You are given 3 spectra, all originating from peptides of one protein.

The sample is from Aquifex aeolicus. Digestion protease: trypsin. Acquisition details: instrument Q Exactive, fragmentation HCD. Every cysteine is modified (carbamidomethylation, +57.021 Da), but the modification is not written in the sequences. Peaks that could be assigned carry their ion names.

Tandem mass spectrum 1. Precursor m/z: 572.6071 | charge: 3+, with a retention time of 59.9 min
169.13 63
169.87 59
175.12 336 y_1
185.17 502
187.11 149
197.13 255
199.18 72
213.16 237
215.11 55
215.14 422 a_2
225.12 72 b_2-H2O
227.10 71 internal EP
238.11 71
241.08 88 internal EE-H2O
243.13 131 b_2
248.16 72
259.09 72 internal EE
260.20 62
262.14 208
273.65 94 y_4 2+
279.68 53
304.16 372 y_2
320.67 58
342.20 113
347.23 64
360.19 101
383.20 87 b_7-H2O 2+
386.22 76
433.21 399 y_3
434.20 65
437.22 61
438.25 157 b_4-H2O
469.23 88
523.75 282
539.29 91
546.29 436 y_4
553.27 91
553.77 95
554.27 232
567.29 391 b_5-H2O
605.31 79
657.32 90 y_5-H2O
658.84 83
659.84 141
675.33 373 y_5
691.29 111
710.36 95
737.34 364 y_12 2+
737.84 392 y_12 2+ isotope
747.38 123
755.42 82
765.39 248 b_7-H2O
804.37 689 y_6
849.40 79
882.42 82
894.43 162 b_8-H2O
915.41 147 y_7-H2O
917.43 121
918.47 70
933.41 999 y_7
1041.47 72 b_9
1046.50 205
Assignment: ELGREPTEEEIEER (secure, 99%)

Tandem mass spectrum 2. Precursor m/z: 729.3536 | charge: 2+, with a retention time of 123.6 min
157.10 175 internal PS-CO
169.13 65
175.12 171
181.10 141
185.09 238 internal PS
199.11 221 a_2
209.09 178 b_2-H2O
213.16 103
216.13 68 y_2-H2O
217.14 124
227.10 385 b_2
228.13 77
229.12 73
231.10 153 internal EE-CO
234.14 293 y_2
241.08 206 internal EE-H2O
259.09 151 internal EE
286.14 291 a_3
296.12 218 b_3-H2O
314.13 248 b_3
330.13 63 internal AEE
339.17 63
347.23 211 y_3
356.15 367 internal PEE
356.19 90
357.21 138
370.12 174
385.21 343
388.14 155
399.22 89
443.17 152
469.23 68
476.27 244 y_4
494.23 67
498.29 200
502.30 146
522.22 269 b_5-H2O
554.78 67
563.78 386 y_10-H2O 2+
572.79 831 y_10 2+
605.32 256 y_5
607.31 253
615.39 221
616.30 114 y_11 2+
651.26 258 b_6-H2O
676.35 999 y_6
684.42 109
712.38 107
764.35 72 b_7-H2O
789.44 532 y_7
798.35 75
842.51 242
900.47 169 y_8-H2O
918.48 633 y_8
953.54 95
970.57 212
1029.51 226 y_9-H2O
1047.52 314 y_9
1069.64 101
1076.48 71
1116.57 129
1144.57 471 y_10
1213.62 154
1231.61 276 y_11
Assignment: EPSPEEIAEELSK (secure, 99%)

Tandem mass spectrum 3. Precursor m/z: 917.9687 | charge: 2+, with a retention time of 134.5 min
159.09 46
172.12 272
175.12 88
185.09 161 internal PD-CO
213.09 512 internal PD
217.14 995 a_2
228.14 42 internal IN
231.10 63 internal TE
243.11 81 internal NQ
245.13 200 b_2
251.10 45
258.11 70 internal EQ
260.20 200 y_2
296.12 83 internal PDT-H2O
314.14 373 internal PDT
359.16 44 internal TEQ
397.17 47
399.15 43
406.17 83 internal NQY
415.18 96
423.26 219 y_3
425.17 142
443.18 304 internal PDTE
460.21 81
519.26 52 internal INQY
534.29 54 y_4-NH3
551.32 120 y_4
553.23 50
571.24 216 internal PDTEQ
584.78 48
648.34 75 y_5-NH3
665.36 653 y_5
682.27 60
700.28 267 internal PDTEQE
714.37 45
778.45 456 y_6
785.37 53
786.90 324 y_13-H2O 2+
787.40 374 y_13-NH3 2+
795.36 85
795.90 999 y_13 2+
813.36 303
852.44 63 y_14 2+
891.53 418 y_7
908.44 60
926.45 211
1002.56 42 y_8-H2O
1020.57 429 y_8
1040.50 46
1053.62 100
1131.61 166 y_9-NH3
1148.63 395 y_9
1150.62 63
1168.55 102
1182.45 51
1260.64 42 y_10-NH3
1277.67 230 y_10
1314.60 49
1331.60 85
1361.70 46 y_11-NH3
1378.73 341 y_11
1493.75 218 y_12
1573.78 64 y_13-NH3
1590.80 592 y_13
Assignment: MIPDTEQELINQYLK (secure, 99%)

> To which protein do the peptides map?
RNA polymerase sigma factor RpoS (rpoS, O67437).

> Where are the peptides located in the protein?
MIPDTEQELINQYLK (1-15), EPSPEEIAEELSK (144-156), ELGREPTEEEIEER (166-179).

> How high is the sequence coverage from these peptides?
Residues covered: 42; residues in the protein: 310; coverage: 14%.